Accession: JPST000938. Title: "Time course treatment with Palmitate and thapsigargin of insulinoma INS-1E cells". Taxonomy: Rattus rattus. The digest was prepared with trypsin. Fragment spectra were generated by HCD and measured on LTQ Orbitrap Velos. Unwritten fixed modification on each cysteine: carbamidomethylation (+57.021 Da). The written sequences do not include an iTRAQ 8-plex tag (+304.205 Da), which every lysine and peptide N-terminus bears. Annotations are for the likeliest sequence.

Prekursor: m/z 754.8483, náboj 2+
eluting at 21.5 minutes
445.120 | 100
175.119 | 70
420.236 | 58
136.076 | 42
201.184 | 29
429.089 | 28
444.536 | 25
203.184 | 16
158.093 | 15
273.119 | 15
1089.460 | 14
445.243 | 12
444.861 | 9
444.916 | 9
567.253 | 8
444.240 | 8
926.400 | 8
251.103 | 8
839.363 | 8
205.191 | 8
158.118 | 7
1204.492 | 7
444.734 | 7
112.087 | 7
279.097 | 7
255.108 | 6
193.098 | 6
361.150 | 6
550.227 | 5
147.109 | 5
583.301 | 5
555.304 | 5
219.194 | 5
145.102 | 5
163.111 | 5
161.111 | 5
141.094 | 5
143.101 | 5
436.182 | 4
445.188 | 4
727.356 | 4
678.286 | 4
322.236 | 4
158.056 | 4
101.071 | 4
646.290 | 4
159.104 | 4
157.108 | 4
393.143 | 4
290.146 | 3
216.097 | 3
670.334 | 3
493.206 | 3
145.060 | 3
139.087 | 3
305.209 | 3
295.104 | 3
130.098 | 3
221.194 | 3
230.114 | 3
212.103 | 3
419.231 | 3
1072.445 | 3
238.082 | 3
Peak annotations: y1 = 175.119; y2 = 290.146; y5 = 567.253; y8 = 839.363; y9 = 926.400; y10 = 1089.460; b1 = 420.236; b2 = 583.301; b3 = 670.334; b4 = 727.356; y1-H2O = 157.108; y1-NH3 = 158.093; y2-NH3 = 273.119; y3-NH3 = 436.182; y4-NH3 = 493.206; y5-NH3 = 550.227; y6-NH3 = 678.286; a2 = 555.304; SG internal = 145.060; SQ internal = 216.097; YS internal = 251.103; YD internal = 279.097; GGYD internal = 393.143; imm(Q) = 101.071; imm(R-NH3) = 112.087; imm(Y) = 136.076; whole tag = 305.209
Best candidate: DYSGSQGGYDR, 0.99
Modified residues: only the fixed ones
Chemical formula: C56[13C]7H93N18[15N]O24
Calculated monoisotopic mass: 1507.6846 Da
Error: -1.7 ppm
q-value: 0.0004
Precursor neutral mass: 1507.682 Da
Stretches of unproven order: S5-Q6, G7-Y9